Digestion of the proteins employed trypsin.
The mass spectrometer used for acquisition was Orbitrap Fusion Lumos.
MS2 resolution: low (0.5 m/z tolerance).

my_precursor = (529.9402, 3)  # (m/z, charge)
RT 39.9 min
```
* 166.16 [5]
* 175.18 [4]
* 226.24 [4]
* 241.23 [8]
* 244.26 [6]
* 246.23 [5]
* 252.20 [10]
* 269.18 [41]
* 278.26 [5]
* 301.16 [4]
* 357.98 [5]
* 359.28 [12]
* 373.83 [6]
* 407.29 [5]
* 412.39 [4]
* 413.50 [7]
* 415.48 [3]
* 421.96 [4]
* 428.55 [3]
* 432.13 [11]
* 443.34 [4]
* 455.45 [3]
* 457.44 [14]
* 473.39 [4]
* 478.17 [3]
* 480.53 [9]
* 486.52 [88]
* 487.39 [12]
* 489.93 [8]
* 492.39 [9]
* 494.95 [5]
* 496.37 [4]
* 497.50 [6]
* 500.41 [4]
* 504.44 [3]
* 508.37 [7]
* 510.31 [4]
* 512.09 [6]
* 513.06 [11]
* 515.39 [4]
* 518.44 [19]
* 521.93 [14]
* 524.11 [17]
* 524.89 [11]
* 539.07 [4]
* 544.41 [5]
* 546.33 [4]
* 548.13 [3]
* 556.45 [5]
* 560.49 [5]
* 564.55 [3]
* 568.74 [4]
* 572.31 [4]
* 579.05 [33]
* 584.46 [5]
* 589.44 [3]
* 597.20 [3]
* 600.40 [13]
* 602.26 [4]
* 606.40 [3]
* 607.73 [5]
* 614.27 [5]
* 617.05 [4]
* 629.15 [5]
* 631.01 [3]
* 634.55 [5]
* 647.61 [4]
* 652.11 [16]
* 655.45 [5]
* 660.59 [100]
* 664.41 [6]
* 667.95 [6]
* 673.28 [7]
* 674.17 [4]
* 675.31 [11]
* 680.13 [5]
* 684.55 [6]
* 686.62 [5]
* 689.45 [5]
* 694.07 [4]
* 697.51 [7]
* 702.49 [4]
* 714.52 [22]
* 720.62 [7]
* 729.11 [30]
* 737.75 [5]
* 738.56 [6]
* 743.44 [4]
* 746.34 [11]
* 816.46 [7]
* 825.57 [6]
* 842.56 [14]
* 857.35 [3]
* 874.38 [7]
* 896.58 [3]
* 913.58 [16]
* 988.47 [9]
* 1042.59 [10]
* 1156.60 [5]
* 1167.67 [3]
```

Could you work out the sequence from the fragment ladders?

From precursor m/z 529.9402 and charge 3+, the neutral mass comes to 1586.799 Da.

y ions read from the C-terminal end; the starting point is water plus a proton (19.018):
y1 175.18: +156.16 = R
y2 246.23: +71.05 = A
y3 359.28: +113.05 = L/I
y4 487.39: +128.11 = K/Q
y5 600.40: +113.01 = L/I
y6 714.52: +114.12 = N
y7 842.56: +128.04 = K/Q
y8 913.58: +71.02 = A
y9 1042.59: +129.01 = E
y10 1156.60: +114.01 = N
Gap from the last y ion to MH+: 431.21 = residues not identified by this step

Stepping through the b ions from the N-terminus, beginning from a proton (1.007):
b2 269.18: +268.17 = a mass that would fit H + M
b3 432.13: +162.95 = Y
b4 546.33: +114.20 = N
b5 675.31: +128.98 = E
b6 746.34: +71.03 = A
b7 874.38: +128.04 = K/Q
b8 988.47: +114.09 = N

That gives {268.17}YNEA(K/Q)NL(K/Q)LAR; these steps do not settle the rest. L = Leu or Ile.

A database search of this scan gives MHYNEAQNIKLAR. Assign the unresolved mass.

MH accounts for the 268.17 gap (calc. 268.099).
The whole peptide comes to 1586.799 Da, against 1586.799 measured.

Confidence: very strong, 99%
Interpreted peaks: 175.18: y(1) +R, 246.23: y(2) +A, 359.28: y(3) +L, 487.39: y(4) +K, 600.40: y(5) +I, 714.52: y(6) +N, 842.56: y(7) +Q, 913.58: y(8) +A, 457.44: y(8)^2+, 1042.59: y(9) +E, 521.93: y(9)^2+, 1156.60: y(10) +N, 579.05: y(10)^2+, 660.59: y(11)^2+ +Y, 729.11: y(12)^2+ +H, 486.52: y(12)^3+, 269.18: b(2) +MH, 432.13: b(3) +Y, 546.33: b(4) +N, 675.31: b(5) +E, 746.34: b(6) +A, 874.38: b(7) +Q, 988.47: b(8) +N, 513.06: y(9)-H2O^2+, 241.23: a(2), 524.11: prec-H2O^3+